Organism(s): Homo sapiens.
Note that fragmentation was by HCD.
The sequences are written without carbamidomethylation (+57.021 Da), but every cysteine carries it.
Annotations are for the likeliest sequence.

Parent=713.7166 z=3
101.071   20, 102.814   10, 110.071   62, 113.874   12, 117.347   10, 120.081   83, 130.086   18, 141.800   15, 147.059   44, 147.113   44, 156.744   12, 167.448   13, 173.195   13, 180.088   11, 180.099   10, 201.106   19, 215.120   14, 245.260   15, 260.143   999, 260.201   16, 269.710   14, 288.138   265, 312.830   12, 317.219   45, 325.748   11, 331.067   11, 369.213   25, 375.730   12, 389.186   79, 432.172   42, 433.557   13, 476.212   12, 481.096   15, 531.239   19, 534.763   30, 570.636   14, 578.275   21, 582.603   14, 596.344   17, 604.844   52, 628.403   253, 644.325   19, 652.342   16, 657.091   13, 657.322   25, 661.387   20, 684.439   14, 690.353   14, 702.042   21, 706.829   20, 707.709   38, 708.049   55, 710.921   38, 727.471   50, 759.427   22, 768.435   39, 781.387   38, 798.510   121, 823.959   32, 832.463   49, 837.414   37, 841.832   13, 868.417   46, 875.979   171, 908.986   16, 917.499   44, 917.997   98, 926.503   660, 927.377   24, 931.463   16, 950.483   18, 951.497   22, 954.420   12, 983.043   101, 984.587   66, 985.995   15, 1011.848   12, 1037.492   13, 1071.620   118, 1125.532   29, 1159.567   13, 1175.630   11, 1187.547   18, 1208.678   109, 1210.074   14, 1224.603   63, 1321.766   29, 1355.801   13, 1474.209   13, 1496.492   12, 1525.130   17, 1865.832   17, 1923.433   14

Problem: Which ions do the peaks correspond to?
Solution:
101.07  immonium Q
110.07  immonium H
130.09  y1-NH3
147.06  a1
147.11  y1
260.14  a2
288.14  b2
317.22  y3
369.21  int. AVPT
389.19  b3
432.17  int. TSQD
476.21  b4
534.76  b9++
578.28  b10++
604.84  y11++
628.40  y6
661.39  y12++
706.83  b12++
707.71  precursor-H2O+++
708.05  precursor-H2O+++ 13C
710.92  y13++
727.47  y7
759.43  y14-H2O++
768.44  y14++
798.51  y8
823.96  y15-NH3++
832.46  y15++
875.98  y16++
917.50  y17-H2O++
918.00  y17-NH3++
926.50  y17++
931.46  b8
983.04  y18++
984.59  y9
1071.62  y10
1208.68  y11
1321.77  y12

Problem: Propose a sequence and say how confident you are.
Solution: [Carbamyl]-MITSQDVLHSWAVPTLGLK [very high]

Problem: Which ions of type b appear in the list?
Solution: b2, b3, b4, b8, b9, b10 and b12.

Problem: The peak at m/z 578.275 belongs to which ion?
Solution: Assignment for m/z 578.275: b10++, i.e. the first 10 residues (MITSQDVLHS), charge 2+.